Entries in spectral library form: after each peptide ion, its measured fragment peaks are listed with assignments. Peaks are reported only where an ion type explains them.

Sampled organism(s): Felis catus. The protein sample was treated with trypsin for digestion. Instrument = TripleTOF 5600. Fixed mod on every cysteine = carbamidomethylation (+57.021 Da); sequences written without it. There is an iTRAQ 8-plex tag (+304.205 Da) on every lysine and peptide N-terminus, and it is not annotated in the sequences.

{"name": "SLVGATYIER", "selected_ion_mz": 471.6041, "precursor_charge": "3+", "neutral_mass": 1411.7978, "data": [[136.074, 0.546, "immonium Y"], [158.091, 0.198, "y1-17"], [175.116, 0.839, "y1"], [212.104, 0.172, "internal-GAT-18"], [230.116, 0.158, "internal-GAT"], [392.244, 1.000, "b1"], [417.246, 0.267, "y3"], [487.314, 0.162, "b2-18"], [505.330, 0.594, "b2"], [580.320, 0.265, "y4"], [681.357, 0.201, "y5"], [809.424, 0.555, "y7"]]}
Est. probability: 99%

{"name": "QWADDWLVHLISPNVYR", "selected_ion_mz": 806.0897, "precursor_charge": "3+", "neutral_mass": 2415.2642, "data": [[159.093, 0.418, "immonium W"], [175.120, 0.429, "y1"], [433.276, 0.343, "b1"], [619.346, 0.299, "b2"], [648.339, 0.351, "y5"], [728.364, 0.194, "b9^2+"], [735.371, 0.584, "y6"], [848.467, 1.000, "y7"], [920.426, 0.825, "b5"], [961.547, 0.501, "y8"], [1098.598, 0.526, "y9"], [1106.495, 0.548, "b6"], [1197.665, 0.212, "y10"], [1219.583, 0.379, "b7"], [1318.680, 0.223, "b8"], [1568.799, 0.262, "b10"]]}
Est. probability: 99%

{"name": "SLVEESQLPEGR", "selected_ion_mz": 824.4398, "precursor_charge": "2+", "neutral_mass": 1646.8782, "data": [[232.140, 0.112, "y2"], [305.212, 0.049, "tag ion"], [392.237, 0.095, "b1"], [441.217, 0.068, "y4-17"], [458.239, 0.127, "y4"], [604.401, 0.090, "b3"], [733.427, 0.067, "b4"], [786.418, 0.099, "y7"], [1059.555, 0.042, "b7-18"], [1143.566, 0.083, "y10"], [1256.644, 0.117, "y11"], [1416.756, 0.041, "b10"], [1647.888, 1.000, "p"]]}
Est. probability: 99%

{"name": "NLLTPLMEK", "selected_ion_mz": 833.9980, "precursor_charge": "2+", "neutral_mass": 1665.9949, "data": [[419.256, 1.000, "b1"], [451.316, 0.785, "y1"], [504.343, 0.324, "a2"], [532.336, 0.676, "b2"], [645.427, 0.390, "b3"], [728.450, 0.271, "b4-18"], [746.461, 0.444, "b4"], [921.526, 0.509, "y5"], [1022.591, 0.181, "y6"], [1135.647, 0.262, "y7"], [1216.676, 0.217, "b8"]]}
Est. probability: 99%

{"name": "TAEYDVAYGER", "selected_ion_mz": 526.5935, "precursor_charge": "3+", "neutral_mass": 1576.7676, "data": [[136.076, 0.313, "immonium Y"], [158.094, 0.238, "y1-17"], [175.119, 0.524, "y1"], [287.138, 0.144, "y2-17"], [344.160, 0.236, "y3-17"], [361.184, 0.210, "y3"], [524.241, 0.364, "y4"], [595.290, 1.000, "y5"], [694.343, 0.411, "y6"], [809.379, 0.265, "y7"], [884.416, 0.135, "b5"]]}
Est. probability: 99%

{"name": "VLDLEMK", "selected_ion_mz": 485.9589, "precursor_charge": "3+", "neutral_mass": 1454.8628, "data": [[104.055, 0.100, "immonium M"], [305.212, 0.279, "tag ion"], [376.291, 0.107, "a1"], [404.276, 1.000, "b1"], [451.315, 0.907, "y1"], [517.358, 0.202, "b2"], [582.366, 0.169, "y2"], [632.392, 0.977, "b3"]]}
Est. probability: 99%